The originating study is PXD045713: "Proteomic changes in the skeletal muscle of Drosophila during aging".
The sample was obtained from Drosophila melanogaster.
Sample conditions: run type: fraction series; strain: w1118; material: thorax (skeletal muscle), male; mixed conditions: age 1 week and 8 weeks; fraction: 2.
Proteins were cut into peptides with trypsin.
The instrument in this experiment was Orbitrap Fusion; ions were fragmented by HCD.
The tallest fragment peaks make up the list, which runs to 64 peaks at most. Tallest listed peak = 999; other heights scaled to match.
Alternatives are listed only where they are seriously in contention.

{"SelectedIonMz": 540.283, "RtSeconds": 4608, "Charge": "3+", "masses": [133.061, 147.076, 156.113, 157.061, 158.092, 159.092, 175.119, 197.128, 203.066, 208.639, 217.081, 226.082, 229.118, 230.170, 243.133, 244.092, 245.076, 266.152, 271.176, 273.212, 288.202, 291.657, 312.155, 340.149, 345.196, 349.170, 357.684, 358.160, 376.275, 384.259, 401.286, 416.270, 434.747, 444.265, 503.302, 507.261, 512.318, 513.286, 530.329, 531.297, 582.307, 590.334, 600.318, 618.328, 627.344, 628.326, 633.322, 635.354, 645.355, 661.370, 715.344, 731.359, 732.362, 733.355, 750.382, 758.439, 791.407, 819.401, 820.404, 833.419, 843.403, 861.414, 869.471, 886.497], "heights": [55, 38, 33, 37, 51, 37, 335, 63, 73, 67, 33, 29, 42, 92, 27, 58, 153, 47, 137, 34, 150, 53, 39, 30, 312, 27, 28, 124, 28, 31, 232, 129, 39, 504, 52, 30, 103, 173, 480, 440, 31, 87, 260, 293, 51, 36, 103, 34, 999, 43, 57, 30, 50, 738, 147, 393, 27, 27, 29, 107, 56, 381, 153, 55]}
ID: (tmt)-DVSSDQLDEILR (prob. 90%)
Theoretical neutral mass: 1617.8413 Da; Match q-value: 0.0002; Precursor neutral mass: 1617.827 Da; Residues the ladder does not order: none
Ion assignments: y1-NH3 (158.092) | y1 (175.119) | internal-SD (203.066) | internal-DE-CO (217.081) | internal-LD (229.118) | tag ion (230.170) | internal-EI (243.133) | internal-DQ (244.092) | internal-DE (245.076) | y2-NH3 (271.176) | y2 (288.202) | internal-LDE-H2O (340.149) | b1 (345.196) | internal-LDE (358.160) | y3-NH3 (384.259) | y3 (401.286) | a2 (416.270) | y7-H2O++ (434.747) | b2 (444.265) | a3 (503.302) | y4-H2O (512.318) | b3-H2O (513.286) | y4 (530.329) | b3 (531.297) | a4 (590.334) | b4-H2O (600.318) | b4 (618.328) | y5-H2O (627.344) | y5-NH3 (628.326) | y5 (645.355) | b5-H2O (715.344) | b5 (733.355) | y6 (758.439) | a6 (833.419) | b6-H2O (843.403) | b6 (861.414) | y7-NH3 (869.471) | y7 (886.497)